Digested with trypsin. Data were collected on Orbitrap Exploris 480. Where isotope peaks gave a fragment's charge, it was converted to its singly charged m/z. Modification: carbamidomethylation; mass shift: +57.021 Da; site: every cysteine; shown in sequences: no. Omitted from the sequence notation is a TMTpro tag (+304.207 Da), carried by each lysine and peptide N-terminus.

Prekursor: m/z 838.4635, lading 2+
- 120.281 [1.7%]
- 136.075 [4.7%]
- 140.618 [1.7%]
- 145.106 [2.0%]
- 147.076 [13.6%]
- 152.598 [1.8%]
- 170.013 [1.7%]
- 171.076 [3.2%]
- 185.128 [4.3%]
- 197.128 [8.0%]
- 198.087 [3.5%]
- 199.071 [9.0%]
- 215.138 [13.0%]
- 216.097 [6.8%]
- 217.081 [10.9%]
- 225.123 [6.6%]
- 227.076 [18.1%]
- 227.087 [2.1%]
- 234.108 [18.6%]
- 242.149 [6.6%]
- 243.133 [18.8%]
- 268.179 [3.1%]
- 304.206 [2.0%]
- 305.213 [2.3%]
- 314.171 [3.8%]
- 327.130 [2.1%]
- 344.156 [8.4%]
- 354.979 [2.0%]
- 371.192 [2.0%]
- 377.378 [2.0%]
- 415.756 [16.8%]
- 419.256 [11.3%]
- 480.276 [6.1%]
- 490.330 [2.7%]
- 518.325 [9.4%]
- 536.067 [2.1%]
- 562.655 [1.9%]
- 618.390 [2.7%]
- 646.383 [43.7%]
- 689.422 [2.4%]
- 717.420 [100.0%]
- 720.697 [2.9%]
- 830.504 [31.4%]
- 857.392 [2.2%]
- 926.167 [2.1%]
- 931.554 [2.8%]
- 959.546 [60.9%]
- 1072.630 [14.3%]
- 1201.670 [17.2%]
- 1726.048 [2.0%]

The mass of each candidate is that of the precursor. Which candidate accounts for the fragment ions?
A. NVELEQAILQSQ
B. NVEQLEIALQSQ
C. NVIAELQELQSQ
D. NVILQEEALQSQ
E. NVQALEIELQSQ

Candidate E. b and y ions with a match: 5 for A, 5 for B, 6 for C, 5 for D and 10 for E.

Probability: 99%
Ion assignments:
147.076  y1
185.128  int(AL)
215.138  int(LE-CO)
216.097  y2-H2O
217.081  y2-NH3
225.123  int(LE-H2O)
234.108  y2
242.149  int(LQ)
243.133  int(LE)
305.213  intact tag
314.171  int(ALE)
344.156  y3-H2O
371.192  int(ELQ)
419.256  b1
490.330  a2
518.325  b2
618.390  a3
646.383  b3
689.422  a4
717.420  b4
830.504  b5
931.554  a6
959.546  b6
1072.630  b7
1201.670  b8